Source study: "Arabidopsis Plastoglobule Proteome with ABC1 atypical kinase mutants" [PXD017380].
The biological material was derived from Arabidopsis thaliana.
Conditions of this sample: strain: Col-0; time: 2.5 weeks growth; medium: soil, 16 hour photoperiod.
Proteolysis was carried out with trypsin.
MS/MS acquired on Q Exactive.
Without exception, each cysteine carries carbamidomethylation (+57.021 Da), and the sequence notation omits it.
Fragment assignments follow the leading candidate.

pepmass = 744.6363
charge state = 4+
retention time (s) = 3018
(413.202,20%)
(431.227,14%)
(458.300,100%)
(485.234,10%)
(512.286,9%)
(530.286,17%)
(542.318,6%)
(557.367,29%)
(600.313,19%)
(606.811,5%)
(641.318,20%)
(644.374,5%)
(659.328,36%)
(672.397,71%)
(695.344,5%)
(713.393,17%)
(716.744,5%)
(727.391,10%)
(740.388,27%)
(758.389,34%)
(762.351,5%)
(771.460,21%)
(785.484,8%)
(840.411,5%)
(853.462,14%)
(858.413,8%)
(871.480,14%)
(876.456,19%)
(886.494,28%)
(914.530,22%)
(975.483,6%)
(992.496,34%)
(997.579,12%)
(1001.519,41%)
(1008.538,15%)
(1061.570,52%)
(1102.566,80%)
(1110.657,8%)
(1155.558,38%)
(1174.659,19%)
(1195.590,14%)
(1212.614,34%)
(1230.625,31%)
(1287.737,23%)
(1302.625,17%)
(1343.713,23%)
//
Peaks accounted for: b4-H2O at 413.202, y4 at 458.300, int. INEQ at 485.234, b5 at 530.286, y5 at 557.367, y11-H2O++ at 606.811, b6-H2O at 641.318, b6 at 659.328, y6 at 672.397, y13-H2O++ at 727.391, precursor-NH3++++ at 740.388, b7 at 758.389, y7 at 771.460, b8-H2O at 853.462, b8 at 871.480, y8 at 886.494, y9 at 1001.519, y10 at 1102.566, y11-H2O at 1212.614, y11 at 1230.625, y12 at 1343.713
Best candidate: SETLVEVLYNINEQLQTDDVDVPLTK
Confidence: near certain
PTMs: none
Elemental formula: C130H211N31O48
Mass error: +4.6 ppm
Matched intensity: 63%
Bonds covered: 13 of 25
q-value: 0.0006